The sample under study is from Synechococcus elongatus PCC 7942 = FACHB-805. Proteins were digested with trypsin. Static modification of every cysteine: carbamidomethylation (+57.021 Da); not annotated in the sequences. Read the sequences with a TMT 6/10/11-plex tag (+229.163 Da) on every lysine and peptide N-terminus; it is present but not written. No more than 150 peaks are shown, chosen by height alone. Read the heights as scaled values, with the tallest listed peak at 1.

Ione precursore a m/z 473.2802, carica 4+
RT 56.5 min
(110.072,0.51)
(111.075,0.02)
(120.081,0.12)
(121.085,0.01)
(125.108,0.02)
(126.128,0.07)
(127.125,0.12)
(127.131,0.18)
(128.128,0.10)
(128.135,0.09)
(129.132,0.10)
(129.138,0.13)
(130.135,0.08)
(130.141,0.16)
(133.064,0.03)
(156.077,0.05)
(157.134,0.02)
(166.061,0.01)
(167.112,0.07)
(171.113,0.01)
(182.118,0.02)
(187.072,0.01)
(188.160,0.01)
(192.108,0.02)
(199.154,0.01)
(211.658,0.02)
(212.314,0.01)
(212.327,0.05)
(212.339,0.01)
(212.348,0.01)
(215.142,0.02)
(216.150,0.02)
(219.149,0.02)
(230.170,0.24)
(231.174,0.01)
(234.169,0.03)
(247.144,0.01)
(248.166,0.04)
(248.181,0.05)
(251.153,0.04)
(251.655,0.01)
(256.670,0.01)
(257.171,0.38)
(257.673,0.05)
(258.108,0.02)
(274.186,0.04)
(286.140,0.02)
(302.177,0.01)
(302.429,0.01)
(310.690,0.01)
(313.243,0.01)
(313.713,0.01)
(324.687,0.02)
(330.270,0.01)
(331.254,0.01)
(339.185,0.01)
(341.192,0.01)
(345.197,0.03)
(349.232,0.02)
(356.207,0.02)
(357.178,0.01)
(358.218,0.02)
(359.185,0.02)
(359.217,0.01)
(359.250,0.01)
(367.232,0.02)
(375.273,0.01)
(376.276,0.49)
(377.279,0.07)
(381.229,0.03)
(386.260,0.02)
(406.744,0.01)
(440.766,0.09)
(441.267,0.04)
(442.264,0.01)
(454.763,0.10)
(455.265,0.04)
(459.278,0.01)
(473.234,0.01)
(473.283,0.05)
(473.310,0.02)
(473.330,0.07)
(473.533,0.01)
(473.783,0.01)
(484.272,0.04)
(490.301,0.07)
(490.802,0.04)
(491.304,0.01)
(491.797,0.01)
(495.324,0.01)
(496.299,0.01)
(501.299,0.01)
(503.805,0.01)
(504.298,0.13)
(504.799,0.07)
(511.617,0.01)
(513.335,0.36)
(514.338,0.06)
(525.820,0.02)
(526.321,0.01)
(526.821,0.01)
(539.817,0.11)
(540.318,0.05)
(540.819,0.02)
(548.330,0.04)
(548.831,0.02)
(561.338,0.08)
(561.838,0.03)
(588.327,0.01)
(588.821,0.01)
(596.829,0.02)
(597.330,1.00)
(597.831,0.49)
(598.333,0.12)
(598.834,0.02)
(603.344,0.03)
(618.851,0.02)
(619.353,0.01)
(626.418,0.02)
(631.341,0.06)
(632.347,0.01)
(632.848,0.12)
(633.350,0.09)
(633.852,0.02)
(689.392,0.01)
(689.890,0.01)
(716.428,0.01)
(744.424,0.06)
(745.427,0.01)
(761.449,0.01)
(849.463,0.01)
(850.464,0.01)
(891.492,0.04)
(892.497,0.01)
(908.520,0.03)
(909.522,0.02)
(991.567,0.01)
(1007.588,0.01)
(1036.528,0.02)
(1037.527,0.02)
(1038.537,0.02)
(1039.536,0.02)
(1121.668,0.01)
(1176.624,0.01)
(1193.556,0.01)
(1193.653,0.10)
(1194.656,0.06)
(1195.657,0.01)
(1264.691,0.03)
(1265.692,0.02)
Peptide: DRFLFVADAIHK (99%)
Modified residues: only the fixed ones; Chemical formula: C83[13C]8H142N20[15N]2O21; Calculated mass: 1889.0929 Da; Precursor error: -0.6 ppm; Order not fixed by the main ion series: none
Peak annotations: 376.276 is y1 +K, 513.335 is y2 +H, 257.171 is y2 2+, 626.418 is y3 +I, 313.713 is y3 2+, 349.232 is y4 2+ +A, 406.744 is y5 2+ +D, 442.264 is y6 2+ +A, 491.797 is y7 2+ +V, 345.197 is b1 +D, 501.299 is b2 +R, 251.153 is b2 2+, 324.687 is b3 2+ +F, 761.449 is b4 +L, 381.229 is b4 2+, 908.520 is b5 +F, 454.763 is b5 2+, 1007.588 is b6 +V, 504.298 is b6 2+, 539.817 is b7 2+ +A, 1193.653 is b8 +D, 597.330 is b8 2+, 1264.691 is b9 +A, 632.848 is b9 2+, 689.392 is b10 2+ +I, 359.250 is y1-NH3, 495.324 is y2-H2O, 484.272 is b2-NH3, 631.341 is b3-NH3, 744.424 is b4-NH3, 891.492 is b5-NH3, 1176.624 is b8-NH3, 588.327 is b8-H2O 2+, 588.821 is b8-NH3 2+, 473.283 is precursor 4+, 171.113 is int VA, 187.072 is int AD, 219.149 is int FV-CO, 247.144 is int FV, 258.108 is int ADA, 286.140 is int VAD, 357.178 is int VADA, 110.072 is imm H, 120.081 is imm F, 230.170 is whole tag, 126.128 is reporter ion, 127.125 is reporter ion, 127.131 is reporter ion, 128.128 is reporter ion, 128.135 is reporter ion, 129.132 is reporter ion, 129.138 is reporter ion, 130.135 is reporter ion, 130.141 is reporter ion, 111.075 is imm H 13C, 121.085 is imm F 13C, 231.174 is whole tag 13C, 251.655 is b2 2+ 13C, 257.673 is y2 2+ 13C, 377.279 is y1 13C, 455.265 is b5 2+ 13C, 473.533 is precursor 4+ 13C, 473.783 is precursor 4+ 13C2, 504.799 is b6 2+ 13C, 514.338 is y2 13C, 540.318 is b7 2+ 13C, 540.819 is b7 2+ 13C2, 597.831 is b8 2+ 13C, 598.333 is b8 2+ 13C2, 598.834 is b8 2+ 13C3, 632.347 is b3-NH3 13C, 633.350 is b9 2+ 13C, 633.852 is b9 2+ 13C2, 689.890 is b10 2+ 13C, 745.427 is b4-NH3 13C, 892.497 is b5-NH3 13C, 909.522 is b5 13C, 1194.656 is b8 13C, 1195.657 is b8 13C2, 1265.692 is b9 13C